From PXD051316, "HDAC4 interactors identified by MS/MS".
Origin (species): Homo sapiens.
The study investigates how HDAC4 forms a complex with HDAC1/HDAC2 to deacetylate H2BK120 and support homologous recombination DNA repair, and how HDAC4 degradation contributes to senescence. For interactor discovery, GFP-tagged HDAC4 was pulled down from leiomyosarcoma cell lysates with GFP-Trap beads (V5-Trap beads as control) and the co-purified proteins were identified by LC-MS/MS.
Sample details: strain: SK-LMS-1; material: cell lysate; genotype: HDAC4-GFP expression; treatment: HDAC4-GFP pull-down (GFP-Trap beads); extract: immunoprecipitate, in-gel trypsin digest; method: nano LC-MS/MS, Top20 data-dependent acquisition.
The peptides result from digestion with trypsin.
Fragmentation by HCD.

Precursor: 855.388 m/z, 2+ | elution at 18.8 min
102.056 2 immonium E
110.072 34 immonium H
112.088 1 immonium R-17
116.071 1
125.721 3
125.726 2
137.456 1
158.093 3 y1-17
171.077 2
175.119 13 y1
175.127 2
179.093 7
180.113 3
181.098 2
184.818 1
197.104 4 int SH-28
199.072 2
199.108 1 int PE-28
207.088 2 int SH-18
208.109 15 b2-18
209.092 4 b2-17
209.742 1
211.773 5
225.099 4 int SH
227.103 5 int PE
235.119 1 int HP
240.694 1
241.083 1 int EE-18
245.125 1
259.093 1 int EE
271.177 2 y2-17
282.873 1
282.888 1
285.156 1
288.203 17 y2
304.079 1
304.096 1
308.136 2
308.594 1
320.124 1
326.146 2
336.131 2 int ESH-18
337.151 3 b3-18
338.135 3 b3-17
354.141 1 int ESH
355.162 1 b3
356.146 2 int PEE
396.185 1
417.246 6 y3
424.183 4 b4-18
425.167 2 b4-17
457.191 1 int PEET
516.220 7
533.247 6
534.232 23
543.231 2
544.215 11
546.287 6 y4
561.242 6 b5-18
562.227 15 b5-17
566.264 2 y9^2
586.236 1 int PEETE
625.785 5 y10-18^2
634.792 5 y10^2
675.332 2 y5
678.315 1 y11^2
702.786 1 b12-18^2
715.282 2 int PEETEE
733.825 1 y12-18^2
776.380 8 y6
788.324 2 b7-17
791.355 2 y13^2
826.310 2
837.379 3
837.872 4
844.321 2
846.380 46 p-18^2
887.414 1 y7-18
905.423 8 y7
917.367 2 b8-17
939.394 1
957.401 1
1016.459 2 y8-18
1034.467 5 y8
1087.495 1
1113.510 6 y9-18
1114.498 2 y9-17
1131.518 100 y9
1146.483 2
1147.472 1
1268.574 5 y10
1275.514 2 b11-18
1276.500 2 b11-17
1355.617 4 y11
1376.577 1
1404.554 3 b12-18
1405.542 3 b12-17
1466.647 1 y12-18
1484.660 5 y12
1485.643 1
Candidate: QPESHPEETEEELR
Confidence in the match: 0.99
Close rivals: none
Mods: none | Chemical formula: C70H108N20O30 | Monoisotopic mass: 1708.7540 Da | Intensity explained: 77% | Bonds covered: 13 of 13 | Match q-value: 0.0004 | Taxon: Homo sapiens | Neutral mass: 1708.761 Da